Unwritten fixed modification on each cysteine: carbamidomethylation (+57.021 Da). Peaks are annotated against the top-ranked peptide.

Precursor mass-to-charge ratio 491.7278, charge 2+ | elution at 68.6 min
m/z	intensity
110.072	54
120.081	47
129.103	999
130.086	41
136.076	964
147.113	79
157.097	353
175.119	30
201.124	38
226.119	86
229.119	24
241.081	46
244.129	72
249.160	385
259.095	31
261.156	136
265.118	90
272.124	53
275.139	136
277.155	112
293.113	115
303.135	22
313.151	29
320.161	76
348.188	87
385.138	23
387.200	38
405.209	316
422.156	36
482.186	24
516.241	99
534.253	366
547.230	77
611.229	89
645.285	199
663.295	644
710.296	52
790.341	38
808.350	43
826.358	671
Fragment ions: 147.113 is y1 +K, 261.156 is y2 +N, 348.188 is y3 +S, 405.209 is y4 +G, 534.253 is y5 +E, 663.295 is y6 +E, 826.358 is y7 +Y, 157.097 is b1 +[Carbamyl]-L, 320.161 is b2 +Y, 130.086 is y1-NH3, 244.129 is y2-NH3, 387.200 is y4-H2O, 516.241 is y5-H2O, 645.285 is y6-H2O, 808.350 is y7-H2O, 129.103 is a1, 241.081 is int(EE-H2O), 259.095 is int(EE), 265.118 is int(YE-CO), 293.113 is int(YE), 422.156 is int(YEE), 136.076 is Imm-Y
Possible identities:
* [Carbamyl]-LYEEGSNK (0.99)
Calculated mass: 981.4403 Da | Explained intensity: 81% | Bonds covered: 7 of 7 | Protein's organism: Homo sapiens | Measured neutral mass: 981.441 Da | Residues the ladder does not order: none

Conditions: The sample was prepared from Homo sapiens. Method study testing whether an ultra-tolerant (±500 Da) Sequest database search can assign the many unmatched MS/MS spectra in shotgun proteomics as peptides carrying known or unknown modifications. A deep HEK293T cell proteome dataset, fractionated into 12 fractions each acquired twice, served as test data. Experimental condition: strain: HEK293T; material: cells; method: Q Exactive, data-dependent MS/MS. Proteolytic enzyme: trypsin. MS2 fragmentation method: HCD.